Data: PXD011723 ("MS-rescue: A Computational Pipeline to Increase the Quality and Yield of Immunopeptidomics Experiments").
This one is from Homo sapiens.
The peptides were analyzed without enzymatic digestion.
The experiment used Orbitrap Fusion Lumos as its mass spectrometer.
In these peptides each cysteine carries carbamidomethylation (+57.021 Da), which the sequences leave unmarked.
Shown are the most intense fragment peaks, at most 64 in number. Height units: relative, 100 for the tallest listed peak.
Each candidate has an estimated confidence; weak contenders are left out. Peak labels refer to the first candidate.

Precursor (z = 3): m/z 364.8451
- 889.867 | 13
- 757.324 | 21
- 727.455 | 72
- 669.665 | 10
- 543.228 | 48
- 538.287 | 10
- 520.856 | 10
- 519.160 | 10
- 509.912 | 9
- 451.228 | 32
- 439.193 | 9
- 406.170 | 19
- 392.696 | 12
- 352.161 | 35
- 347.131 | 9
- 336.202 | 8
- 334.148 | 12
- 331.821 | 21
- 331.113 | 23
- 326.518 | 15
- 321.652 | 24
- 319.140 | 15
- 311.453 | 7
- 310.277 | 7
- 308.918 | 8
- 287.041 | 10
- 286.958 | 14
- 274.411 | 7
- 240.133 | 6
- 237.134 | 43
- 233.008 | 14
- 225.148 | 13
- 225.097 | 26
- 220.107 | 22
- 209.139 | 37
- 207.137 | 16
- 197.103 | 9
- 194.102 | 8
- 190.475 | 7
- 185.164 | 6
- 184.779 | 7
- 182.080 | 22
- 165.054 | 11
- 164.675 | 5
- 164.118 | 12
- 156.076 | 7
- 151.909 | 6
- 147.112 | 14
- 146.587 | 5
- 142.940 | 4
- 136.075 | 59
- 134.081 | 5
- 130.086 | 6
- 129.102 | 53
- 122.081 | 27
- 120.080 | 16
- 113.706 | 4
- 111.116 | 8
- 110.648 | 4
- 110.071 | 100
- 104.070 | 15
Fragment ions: 182.080 y1 +Y | 319.140 y2 +H | 406.170 y3 +S | 543.228 y4 +H | 321.652 y5²⁺ +V | 757.324 y6 +D | 331.821 y8³⁺ +HV | 237.134 b2 +VH | 336.202 b3 +V | 451.228 b4 +D | 209.139 a2 | 352.161 internal-HVD | 439.193 internal-DVHS | 110.071 imm H | 136.075 imm Y
Best match: VHVDVHSHY - almost certain
Modifications: none
Precursor mass error: -1.3 ppm
Bond coverage: 8 of 8
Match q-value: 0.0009
Protein: Fanconi anemia group I protein (FANCI, Q9NVI1)
Protein positions: 567-575